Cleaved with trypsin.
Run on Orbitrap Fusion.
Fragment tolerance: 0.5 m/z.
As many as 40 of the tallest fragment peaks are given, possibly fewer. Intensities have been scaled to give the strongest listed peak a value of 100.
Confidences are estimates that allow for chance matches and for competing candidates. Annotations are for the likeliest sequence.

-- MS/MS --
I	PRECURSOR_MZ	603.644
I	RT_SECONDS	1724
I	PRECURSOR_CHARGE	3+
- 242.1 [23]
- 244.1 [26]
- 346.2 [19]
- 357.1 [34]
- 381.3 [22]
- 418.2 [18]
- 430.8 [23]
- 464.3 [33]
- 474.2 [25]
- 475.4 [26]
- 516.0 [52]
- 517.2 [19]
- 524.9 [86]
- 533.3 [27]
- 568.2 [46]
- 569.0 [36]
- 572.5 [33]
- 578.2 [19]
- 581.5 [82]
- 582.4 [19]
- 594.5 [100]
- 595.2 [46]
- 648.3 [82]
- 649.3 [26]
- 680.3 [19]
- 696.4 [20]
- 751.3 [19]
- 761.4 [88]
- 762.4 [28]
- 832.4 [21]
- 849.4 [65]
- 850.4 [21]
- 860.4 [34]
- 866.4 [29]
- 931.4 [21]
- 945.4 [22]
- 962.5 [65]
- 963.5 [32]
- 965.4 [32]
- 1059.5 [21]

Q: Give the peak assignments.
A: [(418.2, "y4"), (533.3, "y5 +D"), (648.3, "y6 +D"), (761.4, "y7 +L"), (860.4, "y8 +V"), (430.8, "y8++"), (516.0, "y10++ +GL"), (357.1, "b3 +ELN"), (680.3, "b6 +EHG"), (475.4, "b9++ +VGL"), (524.9, "b10++ +V"), (581.5, "b11++ +L"), (696.4, "b13++ +DD"), (244.1, "y2-H2O"), (931.4, "b9-H2O"), (572.5, "b11-H2O++"), (751.3, "a7"), (381.3, "y7++ or b7-H2O++"), (649.3, "y6 isotope"), (762.4, "y7 isotope")]

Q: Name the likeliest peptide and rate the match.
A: ELNEHGVGLVLDDGVSR
Reliability: 99%